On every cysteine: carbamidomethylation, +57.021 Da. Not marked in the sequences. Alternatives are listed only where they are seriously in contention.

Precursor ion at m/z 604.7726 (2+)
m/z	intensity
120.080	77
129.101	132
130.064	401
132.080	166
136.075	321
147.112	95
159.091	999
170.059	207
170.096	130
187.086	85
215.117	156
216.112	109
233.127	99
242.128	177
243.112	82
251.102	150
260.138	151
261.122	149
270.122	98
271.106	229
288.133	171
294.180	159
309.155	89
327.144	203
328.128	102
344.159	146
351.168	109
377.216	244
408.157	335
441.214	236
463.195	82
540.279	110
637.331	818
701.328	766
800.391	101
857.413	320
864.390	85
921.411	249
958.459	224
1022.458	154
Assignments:
Imm-W 159.091
y5-64 637.331
y5 701.328
int(PYM(ox)) 408.157
Imm-Y 136.075
y7-64 857.413
y7 921.411
y3-64 377.216
y3 441.214
y8-64 958.459
b3-18 327.144
b2 288.133
y2 294.180
y8 1022.458
a2 260.138
int(YP) 261.122
y1-18 129.101
y4-64 540.279
y5^2 351.168
y6-64 800.391
int(YP-28) 233.127
b2-18 270.122
y1 147.112
y6 864.390
Imm-F 120.080
Leading candidate: WTGYPYM(ox)FK
Certainty: 99%
Not ruled out: none in contention
Modified residues: oxidation on M7 | Precursor mass error: -5.4 ppm | Share of listed intensity explained: 73% | Bonds covered: 7 of 8 | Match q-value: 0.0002 | Source protein: Candidate bifunctional family GT51 beta-glycosyltransferase/PBP transpeptidase (Candidate murein polymerase) Glycosyltransferase family 51 (Fjoh_0889, A5FLJ8) | Organism: Flavobacterium johnsoniae | Neutral mass: 1207.531 Da | Order not fixed by the main ion series: P5-Y6

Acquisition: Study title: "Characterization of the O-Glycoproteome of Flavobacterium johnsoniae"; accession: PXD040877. This one is from Flavobacterium johnsoniae UW101. Conditions of this sample: strain: UW101; material: soluble fraction; extract: SDS-PAGE gel bands, trypsin digest. The digest was prepared with trypsin. Note that the instrument was Orbitrap Fusion Lumos.